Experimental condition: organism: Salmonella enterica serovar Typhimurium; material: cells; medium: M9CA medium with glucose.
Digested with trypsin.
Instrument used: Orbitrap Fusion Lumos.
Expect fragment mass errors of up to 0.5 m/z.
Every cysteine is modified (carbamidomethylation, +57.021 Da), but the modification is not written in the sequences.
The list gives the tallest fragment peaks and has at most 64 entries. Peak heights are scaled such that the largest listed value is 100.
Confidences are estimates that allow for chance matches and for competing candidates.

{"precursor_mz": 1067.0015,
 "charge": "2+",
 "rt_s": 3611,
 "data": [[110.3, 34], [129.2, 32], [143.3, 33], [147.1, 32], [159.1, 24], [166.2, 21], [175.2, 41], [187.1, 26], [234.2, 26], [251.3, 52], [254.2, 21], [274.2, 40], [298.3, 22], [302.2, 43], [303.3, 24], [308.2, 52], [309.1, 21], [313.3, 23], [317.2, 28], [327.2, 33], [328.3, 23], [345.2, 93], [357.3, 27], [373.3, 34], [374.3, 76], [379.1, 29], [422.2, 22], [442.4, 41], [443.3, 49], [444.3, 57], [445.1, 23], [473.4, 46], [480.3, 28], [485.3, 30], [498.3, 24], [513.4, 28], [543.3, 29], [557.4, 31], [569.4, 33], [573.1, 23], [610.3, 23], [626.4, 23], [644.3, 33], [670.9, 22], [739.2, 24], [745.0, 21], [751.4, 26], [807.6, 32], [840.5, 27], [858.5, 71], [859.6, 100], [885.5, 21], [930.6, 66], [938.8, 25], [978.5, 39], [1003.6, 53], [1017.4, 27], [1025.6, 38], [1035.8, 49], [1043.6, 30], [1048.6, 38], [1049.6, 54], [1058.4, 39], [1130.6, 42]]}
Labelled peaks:
y1-H2O 129.2
y1 147.1
a2 159.1
b2 187.1
a3 274.2
b3 302.2
y3 303.3
y4-NH3 357.3
b4 373.3
y4 374.3
b5 444.3
b5 M+1 445.1
y5 473.4
b6-H2O or y11-H2O²⁺ 513.4
y15²⁺ 745.0
y9 859.6
y10 930.6
b10 1003.6
y11 1043.6
prec-H2O²⁺ 1058.4
y12 1130.6
Proposed peptide: VSDAASNDNESLAGAEQ(deam)VAGVK - 90%
Modified residues: deamidation on Q17
Chemical formula: C86H141N25O38
Theoretical neutral mass: 2131.9869 Da
Intensity explained: 38%